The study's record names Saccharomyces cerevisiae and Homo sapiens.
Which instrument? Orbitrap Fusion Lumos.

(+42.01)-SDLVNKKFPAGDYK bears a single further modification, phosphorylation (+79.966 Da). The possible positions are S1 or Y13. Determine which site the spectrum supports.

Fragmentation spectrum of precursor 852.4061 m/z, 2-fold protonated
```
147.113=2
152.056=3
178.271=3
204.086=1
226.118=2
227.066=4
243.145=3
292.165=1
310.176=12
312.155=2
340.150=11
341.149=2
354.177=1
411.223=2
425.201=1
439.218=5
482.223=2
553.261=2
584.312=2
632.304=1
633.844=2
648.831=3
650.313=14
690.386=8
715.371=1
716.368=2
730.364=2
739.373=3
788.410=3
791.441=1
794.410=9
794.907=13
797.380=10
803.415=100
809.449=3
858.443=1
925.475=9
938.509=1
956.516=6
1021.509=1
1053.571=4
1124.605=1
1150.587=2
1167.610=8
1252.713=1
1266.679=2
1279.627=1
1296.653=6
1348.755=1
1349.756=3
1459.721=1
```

The evidence from y2 at 310.176, y6 at 650.313 and y7 at 797.380 fits S1 and not Y13. The site of modification is S1; the peptide is (+42.01)-S(+79.97)DLVNKKFPAGDYK.

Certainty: high
Peak assignments: 147.113: y1; 310.176: y2; 425.201: y3; 482.223: y4; 553.261: y5; 650.313: y6; 797.380: y7; 925.475: y8; 1053.571: y9; 1167.610: y10; 584.312: y10++; 1266.679: y11; 633.844: y11++; 690.386: y12++; 292.165: y2-H2O; 632.304: y6-H2O; 1150.587: y10-NH3; 227.066: b2-H3PO4; 340.150: b3-H3PO4; 439.218: b4-H3PO4; 809.449: b7-H3PO4; 956.516: b8-H3PO4; 1124.605: b10-H3PO4; 1296.653: b12-H3PO4; 648.831: b12-H3PO4++; 1459.721: b13-H3PO4; 730.364: b13-H3PO4++; 803.415: parent-H3PO4++; 226.118: int(PAG); 243.145: int(NK); 341.149: int(PAGD)